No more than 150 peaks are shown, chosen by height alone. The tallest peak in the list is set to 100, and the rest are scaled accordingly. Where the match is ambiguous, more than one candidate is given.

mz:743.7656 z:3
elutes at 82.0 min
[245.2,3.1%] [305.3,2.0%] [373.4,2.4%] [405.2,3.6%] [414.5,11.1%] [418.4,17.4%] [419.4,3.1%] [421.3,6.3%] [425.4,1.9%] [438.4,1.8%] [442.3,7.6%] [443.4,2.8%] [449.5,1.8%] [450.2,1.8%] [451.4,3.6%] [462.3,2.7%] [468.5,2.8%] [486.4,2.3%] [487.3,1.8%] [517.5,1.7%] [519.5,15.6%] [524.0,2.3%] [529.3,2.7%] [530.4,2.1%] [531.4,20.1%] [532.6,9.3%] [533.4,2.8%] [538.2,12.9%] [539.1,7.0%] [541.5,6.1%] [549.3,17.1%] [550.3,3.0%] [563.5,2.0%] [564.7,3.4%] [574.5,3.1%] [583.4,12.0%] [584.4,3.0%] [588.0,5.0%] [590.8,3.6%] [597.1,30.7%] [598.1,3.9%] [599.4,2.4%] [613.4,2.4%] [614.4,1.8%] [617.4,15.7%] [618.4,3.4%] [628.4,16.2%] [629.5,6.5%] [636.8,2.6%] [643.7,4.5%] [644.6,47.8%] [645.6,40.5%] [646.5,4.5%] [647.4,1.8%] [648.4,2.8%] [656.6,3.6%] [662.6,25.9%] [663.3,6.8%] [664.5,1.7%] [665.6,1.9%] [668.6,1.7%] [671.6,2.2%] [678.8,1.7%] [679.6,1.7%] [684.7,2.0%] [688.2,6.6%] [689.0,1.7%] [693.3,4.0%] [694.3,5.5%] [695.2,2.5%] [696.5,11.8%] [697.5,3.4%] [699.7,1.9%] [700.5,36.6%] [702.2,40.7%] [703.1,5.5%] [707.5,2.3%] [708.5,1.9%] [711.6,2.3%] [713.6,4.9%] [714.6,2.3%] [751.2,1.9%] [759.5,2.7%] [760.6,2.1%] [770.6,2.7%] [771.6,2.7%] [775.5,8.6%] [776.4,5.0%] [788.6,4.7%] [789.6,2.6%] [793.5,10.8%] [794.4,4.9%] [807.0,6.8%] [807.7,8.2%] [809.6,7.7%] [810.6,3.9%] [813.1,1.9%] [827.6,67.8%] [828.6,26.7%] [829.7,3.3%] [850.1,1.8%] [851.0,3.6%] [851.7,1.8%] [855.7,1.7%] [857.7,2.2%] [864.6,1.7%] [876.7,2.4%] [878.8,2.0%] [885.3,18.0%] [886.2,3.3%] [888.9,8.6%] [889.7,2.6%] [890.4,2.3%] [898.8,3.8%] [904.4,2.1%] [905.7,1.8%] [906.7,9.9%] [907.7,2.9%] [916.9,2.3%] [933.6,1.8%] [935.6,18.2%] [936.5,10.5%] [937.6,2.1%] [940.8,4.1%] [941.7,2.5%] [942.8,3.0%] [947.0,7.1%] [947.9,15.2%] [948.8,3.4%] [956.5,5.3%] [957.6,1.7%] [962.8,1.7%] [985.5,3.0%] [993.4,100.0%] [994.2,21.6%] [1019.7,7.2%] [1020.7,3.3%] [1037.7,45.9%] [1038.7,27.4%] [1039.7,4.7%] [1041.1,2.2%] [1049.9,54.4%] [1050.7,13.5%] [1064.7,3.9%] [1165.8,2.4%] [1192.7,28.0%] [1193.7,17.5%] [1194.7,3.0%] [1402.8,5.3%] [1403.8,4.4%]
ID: [iTRAQ8plex]-LLISGM[Oxidation]EQPLPLRTDLI
Confidence: firm
PTMs: an iTRAQ 8-plex tag on the N-terminus and oxidation on M6 | Elemental formula: C93[13C]7H173N24[15N]O29S | Bonds covered: 11 of 16 | Observed mass: 2228.275 Da | Stretches of unproven order: S4-G5, M6-E7, P9-L10, P11-L12, T14-D15
Ions assigned: 245.2 y2+ | 414.5 y7++ | 418.4 b1+ | 419.4 b1+ isotope | 519.5 y9++ | 531.4 b2+ | 583.4 y10++ | 597.1 b8++ | 599.4 y5-H2O+ | 617.4 y5+ | 618.4 y5+ isotope | 644.6 b3+ | 702.2 b10++ | 788.6 b5+ | 789.6 b5+ isotope | 793.5 y14++ | 827.6 y7+ | 828.6 y7+ isotope | 885.3 b13++ | 906.7 y16++ | 935.6 b6+ or b14++ | 993.4 b15++ | 1037.7 y9+ | 1038.7 y9+ isotope | 1049.9 b16++ | 1064.7 b7+ | 1165.8 y10+ | 1192.7 b8+ | 1193.7 b8+ isotope | 1402.8 b10+ | 1403.8 b10+ isotope

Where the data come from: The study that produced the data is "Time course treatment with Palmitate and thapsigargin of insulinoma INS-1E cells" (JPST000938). The sample under study is from Rattus rattus. The digestion used trypsin. Data were collected with CID fragmentation on LTQ Orbitrap Velos. Fragment masses are of low resolution, good to about 0.5 m/z.